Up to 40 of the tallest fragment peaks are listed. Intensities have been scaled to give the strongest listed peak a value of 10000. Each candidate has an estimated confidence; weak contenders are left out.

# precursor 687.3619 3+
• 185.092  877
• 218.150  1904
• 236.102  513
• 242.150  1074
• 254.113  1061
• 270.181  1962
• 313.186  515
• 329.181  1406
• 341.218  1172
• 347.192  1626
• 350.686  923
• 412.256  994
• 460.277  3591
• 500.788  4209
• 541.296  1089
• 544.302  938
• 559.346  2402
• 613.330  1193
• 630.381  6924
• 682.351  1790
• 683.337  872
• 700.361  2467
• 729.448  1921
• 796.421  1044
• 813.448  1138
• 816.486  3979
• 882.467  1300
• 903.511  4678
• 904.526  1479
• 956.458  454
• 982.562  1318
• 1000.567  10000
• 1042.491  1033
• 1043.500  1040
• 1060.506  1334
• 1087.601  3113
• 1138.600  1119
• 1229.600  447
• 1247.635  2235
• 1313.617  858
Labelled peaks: y2 218.150, y3 347.192, y4 460.277, y5 559.346, y6 630.381, y7 729.448, y8 816.486, y9 903.511, y10 1000.567, y10^2 500.788, y11 1087.601, y11^2 544.302, y12 1247.635, b3 270.181, b4 341.218, b5 412.256, b7 613.330, b8 700.361, b9 813.448, b11 1060.506, y3-H2O 329.181, y10-H2O 982.562, b8-H2O 682.351, b8-NH3 683.337, b9-NH3 796.421, b10-NH3 956.458, b11-H2O 1042.491, b14-H2O 1313.617, int. SP 185.092, int. GLA 242.150, int. GLAA 313.186, int. PSSVAV 541.296, b11-H2O iso1 1043.500
Assignment: VGLAASNSLC(cam)SPSSVAVIEAK (99%)
Modifications: carbamidomethylation on C10 | Mass error: +0.9 ppm | Share of listed intensity explained: 91% | Protein match: ADAM DEC1 (ADAMDEC1, O15204) | Organism: Homo sapiens | Precursor neutral mass: 2059.064 Da

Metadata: Sampled organism(s): Homo sapiens. The sample: material: exosomes (extracellular vesicles) from AML blasts; clinical group: acute myeloid leukemia; method: LC-MS/MS, Q Exactive. Proteolysis was carried out with trypsin. The peptide ions were fragmented by HCD.